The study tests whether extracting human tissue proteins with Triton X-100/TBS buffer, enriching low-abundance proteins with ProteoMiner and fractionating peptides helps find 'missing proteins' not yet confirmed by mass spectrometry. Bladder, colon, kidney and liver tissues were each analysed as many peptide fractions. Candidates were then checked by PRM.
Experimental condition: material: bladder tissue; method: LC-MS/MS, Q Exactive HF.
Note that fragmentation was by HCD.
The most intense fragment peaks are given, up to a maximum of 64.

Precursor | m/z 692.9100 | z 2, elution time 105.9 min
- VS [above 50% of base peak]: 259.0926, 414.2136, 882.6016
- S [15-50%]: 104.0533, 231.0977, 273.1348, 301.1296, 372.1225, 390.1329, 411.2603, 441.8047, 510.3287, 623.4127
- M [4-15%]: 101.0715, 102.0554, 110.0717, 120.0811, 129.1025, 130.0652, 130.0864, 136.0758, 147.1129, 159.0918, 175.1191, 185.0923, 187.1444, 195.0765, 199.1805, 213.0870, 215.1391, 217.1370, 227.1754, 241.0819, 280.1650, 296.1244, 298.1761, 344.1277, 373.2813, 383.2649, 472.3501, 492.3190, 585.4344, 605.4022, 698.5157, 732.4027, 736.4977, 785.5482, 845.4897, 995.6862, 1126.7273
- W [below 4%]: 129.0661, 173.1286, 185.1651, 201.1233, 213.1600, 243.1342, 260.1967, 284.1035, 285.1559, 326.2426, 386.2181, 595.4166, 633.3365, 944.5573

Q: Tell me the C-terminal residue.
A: Lysine [K].

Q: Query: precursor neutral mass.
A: Taking the proton mass 1.00728 off the m/z and then multiplying by 2 gives 1383.805 Da.

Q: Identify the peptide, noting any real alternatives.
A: EEMLPSILVLLK
Certainty: almost certain

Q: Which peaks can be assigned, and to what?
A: 102.0554 [a1]; 104.0533 [imm. M]; 129.1025 [y1-H2O]; 130.0864 [y1-NH3]; 147.1129 [y1]; 173.1286 [SI-CO internal]; 185.0923 [PS internal]; 185.1651 [LV-CO internal]; 199.1805 [IL-CO internal]; 201.1233 [SI internal]; 213.1600 [LV internal]; 227.1754 [IL internal]; 231.0977 [a2]; 241.0819 [b2-H2O]; 259.0926 [b2]; 260.1967 [y2]; 280.1650 [LPS-H2O internal]; 298.1761 [LPS internal]; 326.2426 [ILV internal]; 372.1225 [b3-H2O]; 373.2813 [y3]; 390.1329 [b3]; 411.2603 [LPSI internal]; 441.8047 [y8++]; 472.3501 [y4]; 510.3287 [PSILV internal]; 585.4344 [y5]; 623.4127 [PSILVL internal]; 698.5157 [y6]; 785.5482 [y7]; 882.6016 [y8]; 995.6862 [y9]; 1126.7273 [y10]